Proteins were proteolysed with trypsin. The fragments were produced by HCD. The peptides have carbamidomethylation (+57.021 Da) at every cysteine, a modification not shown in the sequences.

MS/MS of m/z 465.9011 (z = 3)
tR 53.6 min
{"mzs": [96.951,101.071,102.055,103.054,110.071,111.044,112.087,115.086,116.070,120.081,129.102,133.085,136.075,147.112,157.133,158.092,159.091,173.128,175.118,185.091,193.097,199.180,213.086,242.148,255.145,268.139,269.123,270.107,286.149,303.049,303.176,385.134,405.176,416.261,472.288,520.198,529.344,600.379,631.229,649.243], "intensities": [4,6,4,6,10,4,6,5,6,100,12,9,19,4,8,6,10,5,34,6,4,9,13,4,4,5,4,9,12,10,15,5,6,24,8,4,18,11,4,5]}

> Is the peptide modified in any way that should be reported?
No modification to report.

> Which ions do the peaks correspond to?
- 101.071: imm(Q)
- 112.087: imm(R-NH3)
- 120.081: imm(F)
- 136.075: imm(Y)
- 158.092: y1-NH3
- 175.118: y1
- 185.091: a2
- 213.086: b2
- 242.148: int. IQ
- 270.107: int. PDG
- 286.149: y2-NH3
- 303.176: y2
- 385.134: b4
- 416.261: y3
- 529.344: y4
- 600.379: y5
- 631.229: b6-H2O
- 649.243: b6

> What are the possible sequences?
DPDGYTFALIQR
P(correct): 0.99

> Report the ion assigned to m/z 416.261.
The peak at m/z 416.261 comes from y3, that is, the last 3 residues (IQR), charge 1+.

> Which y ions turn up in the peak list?
y1, y2, y3, y4 and y5.

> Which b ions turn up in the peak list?
b2, b4 and b6.

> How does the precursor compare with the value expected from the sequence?
The expected m/z is 465.9016, making the error -1.1 ppm.